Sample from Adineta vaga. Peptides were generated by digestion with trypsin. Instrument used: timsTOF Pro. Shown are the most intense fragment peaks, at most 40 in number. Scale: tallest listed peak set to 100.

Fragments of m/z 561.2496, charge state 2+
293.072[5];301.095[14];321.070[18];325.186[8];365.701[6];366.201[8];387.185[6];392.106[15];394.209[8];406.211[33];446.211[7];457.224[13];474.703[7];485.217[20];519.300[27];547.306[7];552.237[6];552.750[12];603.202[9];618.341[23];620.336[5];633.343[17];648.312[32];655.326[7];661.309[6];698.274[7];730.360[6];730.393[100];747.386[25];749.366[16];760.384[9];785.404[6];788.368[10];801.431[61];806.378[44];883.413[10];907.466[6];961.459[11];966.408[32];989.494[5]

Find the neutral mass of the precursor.
With 1.00728 as the proton mass, (m/z − 1.00728) × 2 = 1120.485 Da.

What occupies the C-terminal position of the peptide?
Lysine, K.

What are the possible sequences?
* C[+57.0215]C[+57.0215]APNLC[+57.0215]VK [very high]

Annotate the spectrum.
y6 = 730.393 | y7 = 801.431 | y3 = 406.211 | y4 = 519.300 | PNLC[+57.0215] internal = 485.217 | b2 = 321.070 | y5 = 633.343 | b3 = 392.106 | y8 = 961.459 | b5 = 603.202 | PNL internal = 325.186 | b6-H2O = 698.274 | y6++ = 365.701 | p-H2O++ = 552.237 | a2 = 293.072

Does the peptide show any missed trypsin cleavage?
None.

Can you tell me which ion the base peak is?
The ion observed at m/z 730.393 is y6. It represents the last 6 residues (PNLCVK), charge 1+.

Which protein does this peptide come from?
Uncharacterized protein (EDS130_LOCUS22989, A0A814T8Q9, Adineta ricciae), residues 74 to 82 (other genes whose proteins hold it: 1).